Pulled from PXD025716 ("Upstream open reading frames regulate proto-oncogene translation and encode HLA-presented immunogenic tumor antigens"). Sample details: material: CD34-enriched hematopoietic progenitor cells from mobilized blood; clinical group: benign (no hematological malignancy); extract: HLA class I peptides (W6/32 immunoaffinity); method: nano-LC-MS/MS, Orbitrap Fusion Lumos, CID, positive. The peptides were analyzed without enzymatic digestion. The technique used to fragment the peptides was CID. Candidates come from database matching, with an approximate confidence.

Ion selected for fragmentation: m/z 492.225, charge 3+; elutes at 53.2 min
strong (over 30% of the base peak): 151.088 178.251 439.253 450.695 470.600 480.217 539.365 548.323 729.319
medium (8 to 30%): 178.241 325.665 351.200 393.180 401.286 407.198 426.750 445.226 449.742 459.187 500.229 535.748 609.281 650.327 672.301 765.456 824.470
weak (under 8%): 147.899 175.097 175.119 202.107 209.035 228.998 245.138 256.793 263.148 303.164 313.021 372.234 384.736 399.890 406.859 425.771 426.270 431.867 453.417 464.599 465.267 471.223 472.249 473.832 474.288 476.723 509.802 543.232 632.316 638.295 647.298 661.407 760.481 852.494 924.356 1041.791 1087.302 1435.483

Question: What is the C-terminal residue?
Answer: Tyrosine (Y).

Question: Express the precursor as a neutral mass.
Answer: 1473.653 Da, found by subtracting 1.00728 from the m/z and multiplying the difference by 3.

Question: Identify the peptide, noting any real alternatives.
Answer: {"QEFAVDLEHHSY": "99%"}

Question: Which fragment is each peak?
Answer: 543.232 y4, 393.180 y6 2+, 450.695 y7 2+, 500.229 y8 2+, 535.748 y9 2+, 609.281 y10 2+, 647.298 b11 2+, 459.187 b4-NH3, 672.301 b6-H2O, 638.295 b11-H2O 2+
Probably mixed in: RSKYDYLM(+15.99)ILR (3+), giving 175.119 y1, 372.234 b3, 401.286 y3, 548.323 y4, 650.327 b5, 661.407 y5, 824.470 y6